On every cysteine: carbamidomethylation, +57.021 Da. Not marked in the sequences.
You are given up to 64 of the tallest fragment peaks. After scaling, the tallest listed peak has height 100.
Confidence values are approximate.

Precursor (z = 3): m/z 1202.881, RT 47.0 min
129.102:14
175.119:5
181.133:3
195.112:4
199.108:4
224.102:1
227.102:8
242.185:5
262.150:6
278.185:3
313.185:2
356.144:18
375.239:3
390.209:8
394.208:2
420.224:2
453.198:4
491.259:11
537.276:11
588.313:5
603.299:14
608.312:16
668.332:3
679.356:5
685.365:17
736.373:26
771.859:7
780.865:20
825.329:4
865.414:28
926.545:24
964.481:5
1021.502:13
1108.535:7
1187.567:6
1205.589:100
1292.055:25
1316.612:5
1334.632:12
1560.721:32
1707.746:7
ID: KLPPPPPQAPPEEENES(+79.97)EPEEPSGVEGAAFQSR (confidence 99%)
Mods: phosphorylation on S17; Matched intensity: 90%; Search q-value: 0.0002; Protein: Lysine-specific histone demethylase 1A (KDM1A, O60341); Species: Homo sapiens; Order not fixed by the main ion series: K1-L2, P3-A9, P10-E18, P19-E20
Marked peaks:
1205.589  y12
1560.721  y15
865.414  y8
736.373  y7
1292.055  y24-98^2
926.545  b9
780.865  y15^2
356.144  internal PEE
608.312  y5
603.299  y12^2
1021.502  y10
1334.632  y13
537.276  y4
491.259  internal PPPQA
227.102  internal PE
390.209  y3
1108.535  y11
1707.746  b32-18^2
771.859  y15-18^2
262.150  y2
1187.567  y12-18
1316.612  y13-18
175.119  y1
964.481  y9
679.356  y6
242.185  b2
588.313  internal PPPPQA
195.112  internal PP
199.108  internal PE-28
453.198  internal PPEE
420.224  internal PPPQ
394.208  internal PPQA

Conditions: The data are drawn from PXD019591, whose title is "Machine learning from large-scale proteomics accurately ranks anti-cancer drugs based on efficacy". Organism of origin: Homo sapiens. Conditions of this sample: material: cancer cell line. Digested with trypsin. The data come from Q Exactive Plus.